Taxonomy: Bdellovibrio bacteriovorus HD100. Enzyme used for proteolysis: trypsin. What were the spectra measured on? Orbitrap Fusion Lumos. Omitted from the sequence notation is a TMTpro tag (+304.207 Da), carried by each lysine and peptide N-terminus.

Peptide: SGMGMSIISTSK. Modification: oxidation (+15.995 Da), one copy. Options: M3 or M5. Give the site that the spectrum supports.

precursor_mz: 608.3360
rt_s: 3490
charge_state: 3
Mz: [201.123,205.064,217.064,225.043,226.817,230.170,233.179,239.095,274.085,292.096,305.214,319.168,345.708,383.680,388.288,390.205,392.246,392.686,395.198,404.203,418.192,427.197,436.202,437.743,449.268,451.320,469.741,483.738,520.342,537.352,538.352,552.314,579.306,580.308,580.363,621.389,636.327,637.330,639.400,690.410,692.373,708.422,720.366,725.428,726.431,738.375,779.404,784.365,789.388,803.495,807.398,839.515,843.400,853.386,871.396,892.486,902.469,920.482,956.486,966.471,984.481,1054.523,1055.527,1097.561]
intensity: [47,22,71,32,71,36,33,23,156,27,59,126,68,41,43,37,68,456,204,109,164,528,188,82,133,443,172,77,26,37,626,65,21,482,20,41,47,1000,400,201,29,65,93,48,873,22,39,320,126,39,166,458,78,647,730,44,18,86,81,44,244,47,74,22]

The evidence from b3+ at 580.308 and b4+ at 637.330 fits M5 and not M3. The site is M5, that is, SGMGM[Oxidation]SIISTSK.

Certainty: 99%
Fragment matches: 201.123 internal SI | 205.064 internal GM[Oxidation] | 274.085 internal GM[Oxidation]S-H2O | 292.096 internal GM[Oxidation]S | 305.214 tag ion | 392.246 b1+ | 449.268 b2+ | 451.320 y1+ | 520.342 y2-H2O+ | 538.352 y2+ | 552.314 a3+ | 580.308 b3+ | 621.389 y3-H2O+ | 637.330 b4+ | 639.400 y3+ | 708.422 y4-H2O+ | 720.366 b5-CH4SO+ | 726.431 y4+ | 784.365 b5+ | 807.398 b6-CH4SO+ | 839.515 y5+ | 843.400 a6+ | 853.386 b6-H2O+ | 871.396 b6+ | 920.482 b7-CH4SO+ | 956.486 a7+ | 966.471 b7-H2O+ | 984.481 b7+ | 1097.561 b8+